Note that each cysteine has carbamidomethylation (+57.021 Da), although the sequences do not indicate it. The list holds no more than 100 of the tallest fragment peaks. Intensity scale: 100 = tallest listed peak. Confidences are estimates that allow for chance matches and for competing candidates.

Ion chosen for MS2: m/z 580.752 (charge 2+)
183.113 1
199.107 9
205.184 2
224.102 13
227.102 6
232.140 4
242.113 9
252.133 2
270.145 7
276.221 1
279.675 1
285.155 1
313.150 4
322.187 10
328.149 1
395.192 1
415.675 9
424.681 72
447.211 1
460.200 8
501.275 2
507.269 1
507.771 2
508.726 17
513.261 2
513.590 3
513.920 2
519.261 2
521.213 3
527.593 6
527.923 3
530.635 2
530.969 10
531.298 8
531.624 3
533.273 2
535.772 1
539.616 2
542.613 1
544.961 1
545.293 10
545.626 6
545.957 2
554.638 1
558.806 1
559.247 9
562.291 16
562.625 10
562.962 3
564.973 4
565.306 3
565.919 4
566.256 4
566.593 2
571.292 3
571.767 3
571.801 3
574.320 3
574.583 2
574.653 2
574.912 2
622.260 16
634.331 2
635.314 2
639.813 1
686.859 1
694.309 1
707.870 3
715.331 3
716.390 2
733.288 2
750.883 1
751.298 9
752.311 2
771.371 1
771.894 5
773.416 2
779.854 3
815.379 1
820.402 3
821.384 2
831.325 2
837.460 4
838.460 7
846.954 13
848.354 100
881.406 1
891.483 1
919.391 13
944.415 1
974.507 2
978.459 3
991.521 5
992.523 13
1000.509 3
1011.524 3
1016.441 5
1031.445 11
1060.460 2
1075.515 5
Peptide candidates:
1. [Carbamyl]-TPAPETCEGR (confidence 0.99)
Modifications: carbamylation on the N-terminus; Monoisotopic mass: 1159.4928 Da; Bonds covered: 7 of 9; From protein: Sialomucin core protein 24 (CD164, Q04900); Residues: 55-64; Taxon: Homo sapiens
Assignments: 232.140 -> y2+; 521.213 -> y4+; 622.260 -> y5+; 751.298 -> y6+; 848.354 -> y7+; 424.681 -> y7++; 919.391 -> y8+; 460.200 -> y8++; 1016.441 -> y9+; 508.726 -> y9++; 242.113 -> b2+; 313.150 -> b3+; 733.288 -> y6-H2O+; 831.325 -> y7-NH3+; 415.675 -> y7-H2O++; 224.102 -> b2-H2O+; 285.155 -> a3+; 199.107 -> internal PE-CO; 227.102 -> internal PE; 328.149 -> internal PET; 395.192 -> internal PAPE

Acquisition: In terms of species, the sample is from Homo sapiens. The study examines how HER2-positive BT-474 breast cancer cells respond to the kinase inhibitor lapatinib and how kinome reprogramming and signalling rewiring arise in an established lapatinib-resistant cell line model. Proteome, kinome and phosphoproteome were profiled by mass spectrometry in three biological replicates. Conditions of this sample: strain: BT-474; material: cultured breast cancer cells; extract: full proteome, hydrophilic strong anion exchange fractionation; fraction: 7. Fragmentation technique: HCD.